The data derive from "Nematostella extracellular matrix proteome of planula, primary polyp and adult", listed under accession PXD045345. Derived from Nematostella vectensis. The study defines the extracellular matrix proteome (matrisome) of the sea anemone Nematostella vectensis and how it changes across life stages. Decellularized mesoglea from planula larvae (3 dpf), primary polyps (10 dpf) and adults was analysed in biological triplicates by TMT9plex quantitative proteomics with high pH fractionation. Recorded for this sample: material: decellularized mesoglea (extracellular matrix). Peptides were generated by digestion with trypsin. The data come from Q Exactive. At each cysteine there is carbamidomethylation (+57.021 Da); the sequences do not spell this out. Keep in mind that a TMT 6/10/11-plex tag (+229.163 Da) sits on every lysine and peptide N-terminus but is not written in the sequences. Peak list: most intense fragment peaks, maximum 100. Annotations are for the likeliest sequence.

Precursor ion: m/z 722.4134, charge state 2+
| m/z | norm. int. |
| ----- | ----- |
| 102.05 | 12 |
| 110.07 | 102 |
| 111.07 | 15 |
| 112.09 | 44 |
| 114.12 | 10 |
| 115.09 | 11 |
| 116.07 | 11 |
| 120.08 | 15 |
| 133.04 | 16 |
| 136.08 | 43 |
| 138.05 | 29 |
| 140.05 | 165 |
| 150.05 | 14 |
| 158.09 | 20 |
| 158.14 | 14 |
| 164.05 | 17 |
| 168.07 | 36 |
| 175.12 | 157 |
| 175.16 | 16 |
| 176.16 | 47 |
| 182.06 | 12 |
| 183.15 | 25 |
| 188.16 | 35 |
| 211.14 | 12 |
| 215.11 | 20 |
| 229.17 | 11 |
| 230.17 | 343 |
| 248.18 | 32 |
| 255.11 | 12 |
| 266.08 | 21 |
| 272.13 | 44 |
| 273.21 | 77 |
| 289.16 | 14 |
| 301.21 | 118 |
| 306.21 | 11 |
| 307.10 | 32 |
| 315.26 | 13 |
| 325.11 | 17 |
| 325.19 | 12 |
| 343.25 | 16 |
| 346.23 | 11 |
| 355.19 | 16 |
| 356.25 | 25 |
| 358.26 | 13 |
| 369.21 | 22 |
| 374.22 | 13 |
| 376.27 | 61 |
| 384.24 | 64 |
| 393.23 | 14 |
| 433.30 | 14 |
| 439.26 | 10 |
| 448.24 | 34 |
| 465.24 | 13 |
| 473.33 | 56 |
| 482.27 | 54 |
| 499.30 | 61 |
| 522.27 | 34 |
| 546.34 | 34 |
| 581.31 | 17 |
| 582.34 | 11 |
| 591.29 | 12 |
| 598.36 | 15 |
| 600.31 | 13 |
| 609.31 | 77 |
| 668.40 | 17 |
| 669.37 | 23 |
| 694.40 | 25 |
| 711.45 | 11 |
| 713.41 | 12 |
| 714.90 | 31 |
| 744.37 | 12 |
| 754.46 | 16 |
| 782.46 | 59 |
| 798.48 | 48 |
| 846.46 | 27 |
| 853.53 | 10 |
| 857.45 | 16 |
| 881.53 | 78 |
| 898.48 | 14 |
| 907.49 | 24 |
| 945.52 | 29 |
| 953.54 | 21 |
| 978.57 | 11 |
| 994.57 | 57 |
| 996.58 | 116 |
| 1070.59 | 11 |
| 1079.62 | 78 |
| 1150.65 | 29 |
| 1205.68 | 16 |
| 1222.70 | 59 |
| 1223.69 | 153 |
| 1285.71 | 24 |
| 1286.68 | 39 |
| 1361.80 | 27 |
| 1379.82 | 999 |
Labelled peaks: 112.09 [imm(R-NH3)], 158.09 [y1-NH3], 175.12 [y1], 230.17 [cleaved tag], 272.13 [y2-NH3], 273.21 [a1], 289.16 [y2], 301.21 [b1], 325.19 [int. PIN], 384.24 [b2-CH4SO], 448.24 [b2], 482.27 [y4-NH3], 499.30 [y4], 582.34 [b4-CH4SO], 598.36 [y5], 669.37 [b5-CH4SO], 711.45 [y6], 713.41 [parent-H2O^2], 782.46 [b6-CH4SO], 798.48 [y7], 846.46 [b6], 881.53 [b7-CH4SO], 945.52 [b7], 978.57 [y9-H2O], 996.58 [y9], 1079.62 [y10-CH4SO]
Potential peptides:
- AM(ox)PTSLVPINR 99%
Mods: oxidation on M2
Theoretical neutral mass: 1442.8118 Da
Intensity explained: 35%
Protein's organism: Nematostella vectensis
Precursor neutral mass: 1442.812 Da
Specificity: one end was not made by the enzyme